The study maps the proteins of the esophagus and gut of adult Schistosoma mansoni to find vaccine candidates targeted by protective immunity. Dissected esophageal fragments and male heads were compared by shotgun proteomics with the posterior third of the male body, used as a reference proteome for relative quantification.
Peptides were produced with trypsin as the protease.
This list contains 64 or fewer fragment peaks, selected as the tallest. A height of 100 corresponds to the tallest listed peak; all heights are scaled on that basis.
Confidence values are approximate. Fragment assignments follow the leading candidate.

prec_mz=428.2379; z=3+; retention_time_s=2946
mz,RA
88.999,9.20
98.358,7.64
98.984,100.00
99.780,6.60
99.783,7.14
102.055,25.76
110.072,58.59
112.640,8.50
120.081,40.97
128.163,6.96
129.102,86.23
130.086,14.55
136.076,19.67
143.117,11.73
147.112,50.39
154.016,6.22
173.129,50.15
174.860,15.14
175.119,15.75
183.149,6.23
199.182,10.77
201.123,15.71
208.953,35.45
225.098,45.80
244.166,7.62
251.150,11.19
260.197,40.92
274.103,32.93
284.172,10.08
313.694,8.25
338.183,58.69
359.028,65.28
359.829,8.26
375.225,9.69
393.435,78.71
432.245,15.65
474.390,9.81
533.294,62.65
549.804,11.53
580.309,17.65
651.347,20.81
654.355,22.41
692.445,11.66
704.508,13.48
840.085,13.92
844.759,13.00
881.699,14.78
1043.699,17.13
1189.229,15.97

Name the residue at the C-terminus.
K = lysine.

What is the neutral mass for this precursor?
Neutral mass: 1281.692 Da; formula: (m/z − 1.00728) × 3.

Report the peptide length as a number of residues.
Length: 12 residues.

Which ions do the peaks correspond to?
147.112 -> y1, 260.197 -> y2, 375.225 -> y3, 432.245 -> y4, 533.294 -> y5, 225.098 -> b2, 338.183 -> b3, 580.309 -> b5, 651.347 -> b6, 129.102 -> y1-H2O, 130.086 -> y1-NH3, 274.103 -> TGD internal, 102.055 -> imm E, 110.072 -> imm H

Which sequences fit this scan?
- SHLLEAVTGDLK [0.99]

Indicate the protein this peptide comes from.
BAT2_N domain-containing protein (A0A5K4FG55), residues 832 to 843; the same sequence is also encoded elsewhere (other genes: 1).

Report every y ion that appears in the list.
y1, y2, y3, y4 and y5.

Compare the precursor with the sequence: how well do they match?
The theoretical value, m/z 428.2382, yields a relative error of -0.8 ppm.